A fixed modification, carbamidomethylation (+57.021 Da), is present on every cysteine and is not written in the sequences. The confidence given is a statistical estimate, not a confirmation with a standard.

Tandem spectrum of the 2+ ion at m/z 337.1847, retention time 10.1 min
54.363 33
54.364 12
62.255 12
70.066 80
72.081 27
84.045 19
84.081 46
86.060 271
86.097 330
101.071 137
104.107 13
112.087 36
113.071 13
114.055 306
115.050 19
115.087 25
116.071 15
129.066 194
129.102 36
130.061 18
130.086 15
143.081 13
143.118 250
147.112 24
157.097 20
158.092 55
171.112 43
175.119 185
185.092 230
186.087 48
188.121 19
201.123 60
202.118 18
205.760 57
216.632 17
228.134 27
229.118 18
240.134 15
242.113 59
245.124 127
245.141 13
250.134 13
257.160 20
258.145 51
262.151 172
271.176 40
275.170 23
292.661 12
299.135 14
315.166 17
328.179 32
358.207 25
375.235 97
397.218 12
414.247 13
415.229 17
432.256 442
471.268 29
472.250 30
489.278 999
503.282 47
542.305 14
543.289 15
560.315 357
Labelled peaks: imm V (72.081); a1 (86.060); int. AG-28 (101.071); imm R-17 (112.087); b1 (114.055); int. AG (129.066); int. AV-28 (143.118); a2 (157.097); y1-17 (158.092); int. AV (171.112); y1 (175.119); b2 (185.092); y4^2 (216.632); int. GAV (228.134); int. AVS-18 (240.134); b3 (242.113); y2-17 (245.124); y5^2 (245.141); int. AVS (258.145); y2 (262.151); int. GAVS (315.166); prec-18^2 (328.179); y4-18 (414.247); y4-17 (415.229); y4 (432.256); y5-18 (471.268); y5-17 (472.250); y5 (489.278); y6-18 (542.305); y6-17 (543.289); y6 (560.315)
Leading candidate: (ac)-AAGAVSR (good)
Mods: acetylation on the N-terminus
Elemental formula: C27H48N10O10
Mass error: -1.0 ppm
Explained intensity: 77%
Bonds covered: 5 of 6
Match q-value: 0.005
Protein: Reproductive homeobox 10 (Rhox10, Q4TU83)
Protein positions: 81-87

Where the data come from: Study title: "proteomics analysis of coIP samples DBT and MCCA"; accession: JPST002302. Biological source: Mus musculus. Sample details: treatment: IgG control pull-down. Protease used: trypsin. Data were collected with HCD fragmentation on Q Exactive.